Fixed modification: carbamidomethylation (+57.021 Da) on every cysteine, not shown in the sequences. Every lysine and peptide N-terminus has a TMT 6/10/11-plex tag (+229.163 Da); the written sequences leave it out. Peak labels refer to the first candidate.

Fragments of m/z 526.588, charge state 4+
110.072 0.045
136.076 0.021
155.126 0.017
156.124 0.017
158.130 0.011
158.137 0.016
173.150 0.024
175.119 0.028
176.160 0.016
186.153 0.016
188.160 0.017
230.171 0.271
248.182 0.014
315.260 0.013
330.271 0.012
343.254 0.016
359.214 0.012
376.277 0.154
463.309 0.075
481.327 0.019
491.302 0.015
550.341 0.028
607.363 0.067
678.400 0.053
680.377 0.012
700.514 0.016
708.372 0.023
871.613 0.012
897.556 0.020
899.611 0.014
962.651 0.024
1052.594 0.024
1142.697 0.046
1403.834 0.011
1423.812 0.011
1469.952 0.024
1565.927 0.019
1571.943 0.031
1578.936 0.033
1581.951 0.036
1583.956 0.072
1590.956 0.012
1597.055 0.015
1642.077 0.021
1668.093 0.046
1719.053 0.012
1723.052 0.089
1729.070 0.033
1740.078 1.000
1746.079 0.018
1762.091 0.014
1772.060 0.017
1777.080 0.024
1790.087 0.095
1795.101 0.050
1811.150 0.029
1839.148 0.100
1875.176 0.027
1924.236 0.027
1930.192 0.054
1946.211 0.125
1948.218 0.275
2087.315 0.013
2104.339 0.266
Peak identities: 376.277 y1 +K, 491.302 y2 +D, 481.327 y4^2 +KL, 1403.834 y8, 343.254 b1 +L, 700.514 b2 +K, 899.611 b4 +AQ, 1142.697 b6 +QD, 315.260 a1, 871.613 a4, 230.171 intact tag
Match: LKAQQDKLDK [0.90]
PTMs: only the fixed ones
Formula: C83[13C]16H171N19[15N]4O25
Theoretical neutral mass: 2102.3235 Da
Cleavages seen: 6 of 9
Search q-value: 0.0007
Species: Homo sapiens
Neutral mass: 2102.323 Da
Stretches of unproven order: A3-Q4, Q5-D6, K7-L8

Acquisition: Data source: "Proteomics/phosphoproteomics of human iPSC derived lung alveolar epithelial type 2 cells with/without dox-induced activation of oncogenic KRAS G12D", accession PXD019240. Source species: Homo sapiens. Peptides were produced with trypsin as the protease. MS used: Q Exactive HF-X. The peak lists were processed by MaxQuant, which moves fragments of known charge to their 1+ m/z.